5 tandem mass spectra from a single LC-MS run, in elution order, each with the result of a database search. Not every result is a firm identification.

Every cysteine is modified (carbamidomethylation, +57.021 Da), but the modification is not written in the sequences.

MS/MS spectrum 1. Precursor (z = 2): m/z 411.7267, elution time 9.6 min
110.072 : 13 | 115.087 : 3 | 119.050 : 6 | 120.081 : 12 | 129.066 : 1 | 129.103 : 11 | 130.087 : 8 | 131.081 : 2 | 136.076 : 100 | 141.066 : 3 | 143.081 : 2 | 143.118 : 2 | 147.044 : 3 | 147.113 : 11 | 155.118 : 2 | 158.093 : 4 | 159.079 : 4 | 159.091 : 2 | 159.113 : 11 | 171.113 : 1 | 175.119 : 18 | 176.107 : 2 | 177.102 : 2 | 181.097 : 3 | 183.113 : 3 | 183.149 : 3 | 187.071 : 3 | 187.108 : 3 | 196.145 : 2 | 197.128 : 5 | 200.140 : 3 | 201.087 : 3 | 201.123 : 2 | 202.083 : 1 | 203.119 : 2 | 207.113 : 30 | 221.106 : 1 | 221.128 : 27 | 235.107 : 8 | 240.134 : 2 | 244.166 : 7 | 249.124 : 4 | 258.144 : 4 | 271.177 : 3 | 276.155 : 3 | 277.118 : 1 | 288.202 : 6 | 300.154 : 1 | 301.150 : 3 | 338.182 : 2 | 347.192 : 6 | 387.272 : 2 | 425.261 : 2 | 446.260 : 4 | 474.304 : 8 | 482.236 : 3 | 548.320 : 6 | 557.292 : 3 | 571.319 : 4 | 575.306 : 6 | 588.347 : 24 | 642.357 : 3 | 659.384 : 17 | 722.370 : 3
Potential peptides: unknown

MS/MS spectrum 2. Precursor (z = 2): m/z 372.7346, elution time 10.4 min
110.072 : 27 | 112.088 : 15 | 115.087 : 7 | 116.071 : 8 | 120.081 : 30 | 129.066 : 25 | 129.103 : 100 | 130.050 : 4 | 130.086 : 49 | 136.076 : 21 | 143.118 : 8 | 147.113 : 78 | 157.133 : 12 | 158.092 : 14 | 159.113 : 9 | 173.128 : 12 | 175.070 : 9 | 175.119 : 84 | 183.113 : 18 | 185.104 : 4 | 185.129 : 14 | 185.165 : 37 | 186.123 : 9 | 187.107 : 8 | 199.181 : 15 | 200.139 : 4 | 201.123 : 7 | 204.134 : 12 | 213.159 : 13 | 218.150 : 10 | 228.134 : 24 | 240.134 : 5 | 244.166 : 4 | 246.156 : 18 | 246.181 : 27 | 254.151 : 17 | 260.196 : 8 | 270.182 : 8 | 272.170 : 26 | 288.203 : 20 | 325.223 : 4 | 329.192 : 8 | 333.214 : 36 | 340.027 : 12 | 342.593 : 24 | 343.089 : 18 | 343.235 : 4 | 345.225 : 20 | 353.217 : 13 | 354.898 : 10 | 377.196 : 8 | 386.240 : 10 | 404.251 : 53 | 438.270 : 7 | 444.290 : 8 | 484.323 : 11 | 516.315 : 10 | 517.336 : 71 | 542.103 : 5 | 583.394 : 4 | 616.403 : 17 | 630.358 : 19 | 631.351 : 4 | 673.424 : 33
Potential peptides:
* AGVLGSLK, very likely, 90%
Cleavages seen: 6 of 7 | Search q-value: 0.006
Explained peaks:
110.072 : 27 = n/a | 112.088 : 15 = n/a | 115.087 : 7 = n/a | 116.071 : 8 = n/a | 120.081 : 30 = n/a | 129.066 : 25 = b2 | 129.103 : 100 = y1-H2O | 130.050 : 4 = n/a | 130.086 : 49 = y1-NH3 | 136.076 : 21 = n/a | 143.118 : 8 = n/a | 147.113 : 78 = y1 | 157.133 : 12 = n/a | 158.092 : 14 = n/a | 159.113 : 9 = n/a | 173.128 : 12 = n/a | 175.070 : 9 = n/a | 175.119 : 84 = n/a | 183.113 : 18 = n/a | 185.104 : 4 = n/a | 185.129 : 14 = n/a | 185.165 : 37 = n/a | 186.123 : 9 = n/a | 187.107 : 8 = n/a | 199.181 : 15 = n/a | 200.139 : 4 = a3 | 201.123 : 7 = n/a | 204.134 : 12 = n/a | 213.159 : 13 = n/a | 218.150 : 10 = n/a | 228.134 : 24 = b3 | 240.134 : 5 = n/a | 244.166 : 4 = n/a | 246.156 : 18 = n/a | 246.181 : 27 = n/a | 254.151 : 17 = n/a | 260.196 : 8 = y2 | 270.182 : 8 = internal GVL | 272.170 : 26 = n/a | 288.203 : 20 = n/a | 325.223 : 4 = n/a | 329.192 : 8 = n/a | 333.214 : 36 = n/a | 340.027 : 12 = n/a | 342.593 : 24 = n/a | 343.089 : 18 = n/a | 343.235 : 4 = n/a | 345.225 : 20 = n/a | 353.217 : 13 = n/a | 354.898 : 10 = n/a | 377.196 : 8 = n/a | 386.240 : 10 = y4-H2O | 404.251 : 53 = y4 | 438.270 : 7 = n/a | 444.290 : 8 = n/a | 484.323 : 11 = n/a | 516.315 : 10 = n/a | 517.336 : 71 = y5 | 542.103 : 5 = n/a | 583.394 : 4 = n/a | 616.403 : 17 = y6 | 630.358 : 19 = n/a | 631.351 : 4 = n/a | 673.424 : 33 = y7

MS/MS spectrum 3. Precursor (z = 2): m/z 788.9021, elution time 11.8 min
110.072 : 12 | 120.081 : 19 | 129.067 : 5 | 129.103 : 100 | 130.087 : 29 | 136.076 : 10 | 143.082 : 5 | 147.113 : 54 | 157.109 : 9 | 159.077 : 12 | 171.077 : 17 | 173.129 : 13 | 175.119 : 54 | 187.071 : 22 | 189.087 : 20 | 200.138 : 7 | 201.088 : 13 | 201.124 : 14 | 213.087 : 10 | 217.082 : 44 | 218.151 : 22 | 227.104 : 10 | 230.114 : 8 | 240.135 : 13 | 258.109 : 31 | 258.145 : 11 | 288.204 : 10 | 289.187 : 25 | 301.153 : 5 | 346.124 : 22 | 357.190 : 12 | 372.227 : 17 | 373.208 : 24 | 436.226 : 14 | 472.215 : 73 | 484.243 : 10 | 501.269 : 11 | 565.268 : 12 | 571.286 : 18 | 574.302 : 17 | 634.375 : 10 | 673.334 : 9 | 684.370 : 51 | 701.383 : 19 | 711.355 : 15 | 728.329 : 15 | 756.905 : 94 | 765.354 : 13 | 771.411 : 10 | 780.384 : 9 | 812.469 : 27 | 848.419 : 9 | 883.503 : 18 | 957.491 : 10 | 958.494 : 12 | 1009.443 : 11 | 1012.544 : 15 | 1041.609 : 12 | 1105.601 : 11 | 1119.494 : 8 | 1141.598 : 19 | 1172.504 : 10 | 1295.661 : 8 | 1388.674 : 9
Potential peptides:
* RAEDVLKSEEMAAK, near certain, 98%
Cleavages seen: 8 of 13 | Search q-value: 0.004
Explained peaks:
110.072 : 12 = n/a | 120.081 : 19 = n/a | 129.067 : 5 = n/a | 129.103 : 100 = y1-H2O | 130.087 : 29 = y1-NH3 | 136.076 : 10 = n/a | 143.082 : 5 = n/a | 147.113 : 54 = y1 | 157.109 : 9 = n/a | 159.077 : 12 = n/a | 171.077 : 17 = n/a | 173.129 : 13 = n/a | 175.119 : 54 = n/a | 187.071 : 22 = n/a | 189.087 : 20 = n/a | 200.138 : 7 = y2-H2O | 201.088 : 13 = n/a | 201.124 : 14 = y2-NH3 | 213.087 : 10 = n/a | 217.082 : 44 = n/a | 218.151 : 22 = y2 | 227.104 : 10 = n/a | 230.114 : 8 = n/a | 240.135 : 13 = n/a | 258.109 : 31 = n/a | 258.145 : 11 = n/a | 288.204 : 10 = n/a | 289.187 : 25 = y3 | 301.153 : 5 = n/a | 346.124 : 22 = internal SEE | 357.190 : 12 = b3 | 372.227 : 17 = n/a | 373.208 : 24 = n/a | 436.226 : 14 = n/a | 472.215 : 73 = b4 | 484.243 : 10 = n/a | 501.269 : 11 = n/a | 565.268 : 12 = n/a | 571.286 : 18 = b5 | 574.302 : 17 = n/a | 634.375 : 10 = n/a | 673.334 : 9 = n/a | 684.370 : 51 = b6 | 701.383 : 19 = n/a | 711.355 : 15 = n/a | 728.329 : 15 = n/a | 756.905 : 94 = n/a | 765.354 : 13 = y7 | 771.411 : 10 = n/a | 780.384 : 9 = precursor-NH3 2+ | 812.469 : 27 = b7 | 848.419 : 9 = n/a | 883.503 : 18 = n/a | 957.491 : 10 = n/a | 958.494 : 12 = n/a | 1009.443 : 11 = n/a | 1012.544 : 15 = n/a | 1041.609 : 12 = n/a | 1105.601 : 11 = y10 | 1119.494 : 8 = n/a | 1141.598 : 19 = n/a | 1172.504 : 10 = n/a | 1295.661 : 8 = n/a | 1388.674 : 9 = n/a

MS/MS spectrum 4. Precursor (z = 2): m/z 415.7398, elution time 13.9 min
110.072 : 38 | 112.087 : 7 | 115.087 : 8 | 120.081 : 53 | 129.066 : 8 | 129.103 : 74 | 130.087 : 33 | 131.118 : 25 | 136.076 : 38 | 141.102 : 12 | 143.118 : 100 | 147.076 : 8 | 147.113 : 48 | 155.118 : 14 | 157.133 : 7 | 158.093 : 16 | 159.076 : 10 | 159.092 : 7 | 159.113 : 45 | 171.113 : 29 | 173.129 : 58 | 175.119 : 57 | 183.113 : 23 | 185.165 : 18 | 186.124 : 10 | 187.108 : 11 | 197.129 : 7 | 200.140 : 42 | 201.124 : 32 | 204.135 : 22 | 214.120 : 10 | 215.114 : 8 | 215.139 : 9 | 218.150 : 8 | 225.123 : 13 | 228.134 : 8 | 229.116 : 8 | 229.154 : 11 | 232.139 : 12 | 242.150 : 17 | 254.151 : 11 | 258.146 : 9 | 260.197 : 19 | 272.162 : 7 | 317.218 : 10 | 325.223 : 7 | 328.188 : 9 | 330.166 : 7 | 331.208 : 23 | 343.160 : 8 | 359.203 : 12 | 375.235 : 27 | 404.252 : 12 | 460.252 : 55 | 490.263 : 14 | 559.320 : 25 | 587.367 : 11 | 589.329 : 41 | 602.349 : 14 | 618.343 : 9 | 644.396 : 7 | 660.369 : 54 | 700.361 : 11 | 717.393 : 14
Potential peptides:
* GITVEVGR, very likely, 95%
Cleavages seen: 6 of 7 | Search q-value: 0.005
Explained peaks:
110.072 : 38 = n/a | 112.087 : 7 = imm R-NH3 | 115.087 : 8 = n/a | 120.081 : 53 = n/a | 129.066 : 8 = n/a | 129.103 : 74 = n/a | 130.087 : 33 = n/a | 131.118 : 25 = n/a | 136.076 : 38 = n/a | 141.102 : 12 = n/a | 143.118 : 100 = a2 | 147.076 : 8 = n/a | 147.113 : 48 = n/a | 155.118 : 14 = n/a | 157.133 : 7 = n/a | 158.093 : 16 = y1-NH3 | 159.076 : 10 = n/a | 159.092 : 7 = n/a | 159.113 : 45 = n/a | 171.113 : 29 = b2 | 173.129 : 58 = n/a | 175.119 : 57 = y1 | 183.113 : 23 = n/a | 185.165 : 18 = n/a | 186.124 : 10 = n/a | 187.108 : 11 = n/a | 197.129 : 7 = n/a | 200.140 : 42 = n/a | 201.124 : 32 = n/a | 204.135 : 22 = n/a | 214.120 : 10 = n/a | 215.114 : 8 = y2-NH3 | 215.139 : 9 = n/a | 218.150 : 8 = n/a | 225.123 : 13 = n/a | 228.134 : 8 = n/a | 229.116 : 8 = n/a | 229.154 : 11 = n/a | 232.139 : 12 = y2 | 242.150 : 17 = n/a | 254.151 : 11 = b3-H2O | 258.146 : 9 = n/a | 260.197 : 19 = n/a | 272.162 : 7 = b3 | 317.218 : 10 = n/a | 325.223 : 7 = n/a | 328.188 : 9 = internal VEV | 330.166 : 7 = internal TVE | 331.208 : 23 = y3 | 343.160 : 8 = n/a | 359.203 : 12 = n/a | 375.235 : 27 = n/a | 404.252 : 12 = n/a | 460.252 : 55 = y4 | 490.263 : 14 = n/a | 559.320 : 25 = y5 | 587.367 : 11 = n/a | 589.329 : 41 = n/a | 602.349 : 14 = n/a | 618.343 : 9 = n/a | 644.396 : 7 = n/a | 660.369 : 54 = y6 | 700.361 : 11 = n/a | 717.393 : 14 = n/a

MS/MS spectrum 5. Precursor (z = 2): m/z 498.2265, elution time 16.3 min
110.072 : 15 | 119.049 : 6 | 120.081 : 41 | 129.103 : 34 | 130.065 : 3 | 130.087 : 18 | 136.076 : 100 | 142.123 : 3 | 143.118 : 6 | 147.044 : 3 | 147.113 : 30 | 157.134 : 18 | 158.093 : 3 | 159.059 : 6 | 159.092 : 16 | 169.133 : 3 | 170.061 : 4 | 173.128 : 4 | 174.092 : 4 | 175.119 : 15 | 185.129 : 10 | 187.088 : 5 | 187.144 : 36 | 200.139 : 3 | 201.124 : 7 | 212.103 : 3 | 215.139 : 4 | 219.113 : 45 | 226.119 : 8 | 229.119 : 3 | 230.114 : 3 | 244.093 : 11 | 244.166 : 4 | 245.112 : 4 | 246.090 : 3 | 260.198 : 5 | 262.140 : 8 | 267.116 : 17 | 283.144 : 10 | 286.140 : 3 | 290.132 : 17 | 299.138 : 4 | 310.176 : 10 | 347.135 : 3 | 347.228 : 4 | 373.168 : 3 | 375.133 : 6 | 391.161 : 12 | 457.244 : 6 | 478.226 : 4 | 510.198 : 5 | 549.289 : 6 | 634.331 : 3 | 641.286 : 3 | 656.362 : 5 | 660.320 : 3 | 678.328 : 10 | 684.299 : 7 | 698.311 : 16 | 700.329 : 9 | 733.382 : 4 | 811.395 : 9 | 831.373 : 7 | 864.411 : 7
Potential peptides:
* MWESDSLK, very likely, 90%
Cleavages seen: 6 of 7 | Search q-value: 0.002
Explained peaks:
110.072 : 15 = n/a | 119.049 : 6 = n/a | 120.081 : 41 = n/a | 129.103 : 34 = y1-H2O | 130.065 : 3 = n/a | 130.087 : 18 = y1-NH3 | 136.076 : 100 = n/a | 142.123 : 3 = n/a | 143.118 : 6 = n/a | 147.044 : 3 = n/a | 147.113 : 30 = y1 | 157.134 : 18 = n/a | 158.093 : 3 = n/a | 159.059 : 6 = n/a | 159.092 : 16 = imm W | 169.133 : 3 = n/a | 170.061 : 4 = n/a | 173.128 : 4 = n/a | 174.092 : 4 = n/a | 175.119 : 15 = n/a | 185.129 : 10 = n/a | 187.088 : 5 = n/a | 187.144 : 36 = n/a | 200.139 : 3 = n/a | 201.124 : 7 = n/a | 212.103 : 3 = n/a | 215.139 : 4 = n/a | 219.113 : 45 = n/a | 226.119 : 8 = n/a | 229.119 : 3 = n/a | 230.114 : 3 = n/a | 244.093 : 11 = n/a | 244.166 : 4 = n/a | 245.112 : 4 = n/a | 246.090 : 3 = n/a | 260.198 : 5 = y2 | 262.140 : 8 = n/a | 267.116 : 17 = n/a | 283.144 : 10 = n/a | 286.140 : 3 = n/a | 290.132 : 17 = a2 | 299.138 : 4 = n/a | 310.176 : 10 = n/a | 347.135 : 3 = n/a | 347.228 : 4 = y3 | 373.168 : 3 = n/a | 375.133 : 6 = n/a | 391.161 : 12 = n/a | 457.244 : 6 = n/a | 478.226 : 4 = n/a | 510.198 : 5 = n/a | 549.289 : 6 = y5 | 634.331 : 3 = n/a | 641.286 : 3 = n/a | 656.362 : 5 = n/a | 660.320 : 3 = y6-H2O | 678.328 : 10 = y6 | 684.299 : 7 = n/a | 698.311 : 16 = n/a | 700.329 : 9 = n/a | 733.382 : 4 = n/a | 811.395 : 9 = n/a | 831.373 : 7 = n/a | 864.411 : 7 = y7

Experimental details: Digest: trypsin. These spectra were measured on Q Exactive.